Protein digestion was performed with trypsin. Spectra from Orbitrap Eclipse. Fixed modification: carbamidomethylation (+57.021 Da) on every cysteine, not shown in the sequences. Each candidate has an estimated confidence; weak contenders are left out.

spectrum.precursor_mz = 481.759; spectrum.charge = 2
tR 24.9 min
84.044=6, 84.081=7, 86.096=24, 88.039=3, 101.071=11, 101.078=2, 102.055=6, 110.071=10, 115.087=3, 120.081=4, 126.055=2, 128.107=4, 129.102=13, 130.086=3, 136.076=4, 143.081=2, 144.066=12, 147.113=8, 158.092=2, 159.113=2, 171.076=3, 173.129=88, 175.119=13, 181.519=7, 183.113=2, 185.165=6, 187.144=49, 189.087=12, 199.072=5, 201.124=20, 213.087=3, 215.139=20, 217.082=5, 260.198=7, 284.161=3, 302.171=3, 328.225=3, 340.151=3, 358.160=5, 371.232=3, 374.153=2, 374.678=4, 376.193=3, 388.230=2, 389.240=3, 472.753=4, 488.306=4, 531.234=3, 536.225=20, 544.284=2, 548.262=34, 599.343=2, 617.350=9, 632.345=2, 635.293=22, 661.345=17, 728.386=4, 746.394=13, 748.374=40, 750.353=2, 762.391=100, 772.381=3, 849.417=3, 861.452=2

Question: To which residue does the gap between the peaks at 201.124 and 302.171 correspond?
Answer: For a gap of 101.047, the match is threonine (T), with residue mass 101.048.

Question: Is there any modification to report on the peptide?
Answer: None.

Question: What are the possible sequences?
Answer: TVTICNVR
Estimated confidence: 99%

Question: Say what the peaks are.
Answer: 86.096 [imm(L/I)], 158.092 [y1-NH3], 173.129 [a2], 175.119 [y1], 183.113 [b2-H2O], 187.144 [int TI-CO], 201.124 [b2], 215.139 [int TI], 284.161 [b3-H2O], 302.171 [b3], 388.230 [y3], 472.753 [parent-H2O^2+], 531.234 [y4-NH3], 548.262 [y4], 661.345 [y5], 762.391 [y6]